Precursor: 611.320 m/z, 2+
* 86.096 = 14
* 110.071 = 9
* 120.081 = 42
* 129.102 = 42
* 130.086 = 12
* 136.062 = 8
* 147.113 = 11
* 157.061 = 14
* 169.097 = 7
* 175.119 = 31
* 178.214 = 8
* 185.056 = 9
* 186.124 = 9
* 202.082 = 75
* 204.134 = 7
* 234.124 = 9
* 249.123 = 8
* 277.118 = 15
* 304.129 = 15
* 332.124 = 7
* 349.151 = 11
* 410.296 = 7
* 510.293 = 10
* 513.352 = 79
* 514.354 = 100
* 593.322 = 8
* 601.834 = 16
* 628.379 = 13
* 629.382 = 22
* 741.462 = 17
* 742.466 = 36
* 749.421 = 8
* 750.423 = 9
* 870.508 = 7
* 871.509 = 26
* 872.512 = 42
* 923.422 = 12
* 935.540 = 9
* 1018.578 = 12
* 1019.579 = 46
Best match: KGLT(ph)NDPIKR
Estimated confidence: 0.99
Modifications: phosphorylation on T4
Chemical formula: C49H89N16O18P
Calculated monoisotopic mass: 1220.6278 Da
Matched intensity: 18%
Observed mass: 1220.625 Da
Order taken from the database: K1-G2, L3-N5, P7-K9
Annotation: 86.096 is Imm-L/I, 169.097 is b2-NH3, 175.119 is y1, 186.124 is b2, 513.352 is y4, 628.379 is y5

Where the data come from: Organism of origin: Borreliella burgdorferi. Sample conditions: run type: fraction series; strain: B31-5A4; extract: total proteome, high pH reversed-phase fractionation; fraction: fraction 3.